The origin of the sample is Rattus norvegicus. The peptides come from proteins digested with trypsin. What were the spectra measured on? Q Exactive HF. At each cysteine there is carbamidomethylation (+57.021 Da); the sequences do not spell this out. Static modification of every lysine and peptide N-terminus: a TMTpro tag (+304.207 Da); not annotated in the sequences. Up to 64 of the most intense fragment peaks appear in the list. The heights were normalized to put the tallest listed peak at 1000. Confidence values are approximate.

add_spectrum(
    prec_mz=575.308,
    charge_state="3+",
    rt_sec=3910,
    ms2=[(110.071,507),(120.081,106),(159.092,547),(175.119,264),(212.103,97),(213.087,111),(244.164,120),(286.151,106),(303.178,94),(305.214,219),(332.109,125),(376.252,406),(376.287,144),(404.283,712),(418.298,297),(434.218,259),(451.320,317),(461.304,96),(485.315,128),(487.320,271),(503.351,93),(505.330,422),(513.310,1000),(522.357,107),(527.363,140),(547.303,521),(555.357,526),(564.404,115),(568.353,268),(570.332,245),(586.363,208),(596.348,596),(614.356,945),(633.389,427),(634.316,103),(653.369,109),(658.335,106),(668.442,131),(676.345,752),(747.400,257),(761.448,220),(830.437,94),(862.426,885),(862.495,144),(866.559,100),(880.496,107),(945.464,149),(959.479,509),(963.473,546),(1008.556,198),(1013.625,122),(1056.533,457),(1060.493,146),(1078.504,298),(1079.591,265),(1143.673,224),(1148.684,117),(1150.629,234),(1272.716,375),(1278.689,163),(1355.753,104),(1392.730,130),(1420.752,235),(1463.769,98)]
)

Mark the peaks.
175.119	y1 +R
303.178	y2 +Q
434.218	y3 +M
547.303	y4 +I
676.345	y5 +E
862.426	y6 +W
963.473	y7 +T
404.283	b1 +V
505.330	b2 +T
633.389	b3 +Q
761.448	b4 +Q
862.495	b5 +T
286.151	y2-NH3
658.335	y5-H2O
945.464	y7-H2O
487.320	b2-H2O
376.287	a1
159.092	imm W
305.214	tag ion

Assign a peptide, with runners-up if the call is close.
{"VTQQTWEIMQR": "confident, 99%"}

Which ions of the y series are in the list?
y1, y2, y3, y4, y5, y6 and y7.